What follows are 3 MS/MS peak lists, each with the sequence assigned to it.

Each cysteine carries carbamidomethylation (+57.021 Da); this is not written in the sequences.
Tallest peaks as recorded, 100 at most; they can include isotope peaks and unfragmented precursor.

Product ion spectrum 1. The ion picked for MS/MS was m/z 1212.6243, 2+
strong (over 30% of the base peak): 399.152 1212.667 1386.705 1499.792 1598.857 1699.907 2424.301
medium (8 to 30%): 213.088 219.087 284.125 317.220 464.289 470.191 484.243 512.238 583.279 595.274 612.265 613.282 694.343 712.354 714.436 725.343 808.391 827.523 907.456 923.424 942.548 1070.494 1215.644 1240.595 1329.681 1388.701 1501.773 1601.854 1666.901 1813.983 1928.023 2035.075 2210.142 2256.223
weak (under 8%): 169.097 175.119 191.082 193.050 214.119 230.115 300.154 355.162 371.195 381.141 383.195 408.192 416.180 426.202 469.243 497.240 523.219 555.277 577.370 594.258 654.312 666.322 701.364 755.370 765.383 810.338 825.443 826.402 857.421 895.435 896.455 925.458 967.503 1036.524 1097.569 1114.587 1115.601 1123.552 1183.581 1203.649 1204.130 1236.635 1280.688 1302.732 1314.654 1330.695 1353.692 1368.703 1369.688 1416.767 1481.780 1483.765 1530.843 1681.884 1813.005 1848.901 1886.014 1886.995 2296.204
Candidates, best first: {"AAAPDADITVIGNTGDDIHLFGLK": 0.99}
Modifications: none | Precursor error: +0.3 ppm | Stretches of unproven order: P4-D5, G15-D16, G22-K24
Fragment assignments:
* 169.097 = internal-AP
* 213.088 = internal-PD
* 214.119 = b3
* 284.125 = internal-APD
* 317.220 = y3
* 355.162 = internal-AAPD
* 399.152 = internal-PDAD
* 408.192 = b5-H2O
* 426.202 = b5
* 464.289 = y4
* 469.243 = a6
* 497.240 = b6
* 512.238 = internal-PDADI
* 577.370 = y5
* 594.258 = b7-H2O
* 612.265 = b7
* 613.282 = internal-PDADIT
* 714.436 = y6
* 725.343 = b8
* 808.391 = b9-H2O
* 826.402 = b9
* 827.523 = y7
* 907.456 = b10-H2O
* 925.458 = b10
* 942.548 = y8
* 1097.569 = y10-NH3
* 1114.587 = y10
* 1204.130 = p-NH3^2+
* 1215.644 = y11
* 1329.681 = y12
* 1330.695 = y12 M+1
* 1368.703 = y13-H2O
* 1369.688 = y13-NH3
* 1386.705 = y13
* 1481.780 = y14-H2O
* 1499.792 = y14
* 1598.857 = y15
* 1681.884 = y16-H2O
* 1699.907 = y16
* 1813.005 = y17
* 1928.023 = y18

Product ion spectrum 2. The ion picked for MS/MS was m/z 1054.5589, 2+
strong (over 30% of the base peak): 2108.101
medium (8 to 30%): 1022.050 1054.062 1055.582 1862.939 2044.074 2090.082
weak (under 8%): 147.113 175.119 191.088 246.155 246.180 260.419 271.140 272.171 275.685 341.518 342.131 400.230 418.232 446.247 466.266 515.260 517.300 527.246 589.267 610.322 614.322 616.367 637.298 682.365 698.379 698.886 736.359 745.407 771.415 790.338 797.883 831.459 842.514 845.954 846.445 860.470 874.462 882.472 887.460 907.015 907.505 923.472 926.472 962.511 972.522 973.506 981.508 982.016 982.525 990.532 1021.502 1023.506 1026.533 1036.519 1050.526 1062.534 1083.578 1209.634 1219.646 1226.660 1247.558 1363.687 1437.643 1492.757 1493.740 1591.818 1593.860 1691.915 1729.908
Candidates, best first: {"RDKDVANQVTVHEVVGDVK": 0.90}
Modifications: none | Precursor error: +0.5 ppm | Stretches of unproven order: R1-K3, A6-V9, T10-V11
Fragment assignments:
* 147.113 = y1
* 246.180 = y2
* 400.230 = b3
* 418.232 = y4
* 515.260 = b4
* 517.300 = y5
* 614.322 = b5
* 616.367 = y6
* 682.365 = b12^2+
* 745.407 = y7
* 845.954 = b15^2+
* 846.445 = y16-NH3^2+
* 874.462 = b16^2+
* 882.472 = y8
* 923.472 = b17-NH3^2+
* 981.508 = b18^2+
* 982.016 = b18^2+ M+1
* 982.525 = b18^2+ M+2
* 1026.533 = b9
* 1209.634 = b11-NH3
* 1226.660 = b11
* 1492.757 = b13
* 1591.818 = b14
* 1593.860 = y15
* 1729.908 = b16-H2O
* 1862.939 = b17

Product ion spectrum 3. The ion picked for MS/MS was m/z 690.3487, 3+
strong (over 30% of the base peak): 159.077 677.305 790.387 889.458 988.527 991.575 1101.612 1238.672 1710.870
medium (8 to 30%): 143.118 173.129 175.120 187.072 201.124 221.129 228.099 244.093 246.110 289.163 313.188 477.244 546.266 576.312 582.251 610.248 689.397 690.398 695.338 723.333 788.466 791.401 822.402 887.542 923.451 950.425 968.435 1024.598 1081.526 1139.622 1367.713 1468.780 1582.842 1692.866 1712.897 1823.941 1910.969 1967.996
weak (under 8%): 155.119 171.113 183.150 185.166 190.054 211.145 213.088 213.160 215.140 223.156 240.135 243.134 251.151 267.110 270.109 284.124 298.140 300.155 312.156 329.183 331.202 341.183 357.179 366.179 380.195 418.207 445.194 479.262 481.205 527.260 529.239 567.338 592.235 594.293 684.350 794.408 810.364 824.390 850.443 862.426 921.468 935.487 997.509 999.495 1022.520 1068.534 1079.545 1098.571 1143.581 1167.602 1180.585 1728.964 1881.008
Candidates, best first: {"TGSIEDVEHIVVLMQENR": 0.99}
Modifications: none | Precursor error: -0.8 ppm | Stretches of unproven order: D6-V7
Fragment assignments:
* 159.077 = b2
* 173.129 = internal-SI-CO
* 175.120 = y1
* 185.166 = internal-IV-CO
* 201.124 = internal-SI
* 213.160 = internal-IV
* 215.140 = internal-IE-CO
* 223.156 = internal-HI-CO
* 228.099 = b3-H2O
* 243.134 = internal-IE
* 244.093 = internal-EN
* 246.110 = b3
* 251.151 = internal-HI
* 267.110 = internal-EH
* 289.163 = y2
* 341.183 = b4-H2O
* 366.179 = internal-VEH
* 380.195 = internal-EHI
* 418.207 = y3
* 445.194 = internal-SIED
* 479.262 = internal-VEHI
* 481.205 = internal-DVEH
* 529.239 = y4-NH3
* 546.266 = y4
* 677.305 = y5
* 790.387 = y6
* 791.401 = y13^2+
* 889.458 = y7
* 950.425 = b9-H2O
* 968.435 = b9
* 988.527 = y8
* 1081.526 = b10
* 1101.612 = y9
* 1180.585 = b11
* 1238.672 = y10
* 1367.713 = y11
* 1710.870 = y14
* 1823.941 = y15
* 1910.969 = y16
* 1967.996 = y17

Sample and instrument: Derived from Streptomyces rimosus subsp. rimosus. Peptides were generated by digestion with trypsin. Instrument for these spectra: Q Exactive HF. The software merged each recognised isotope cluster into one peak at charge 1.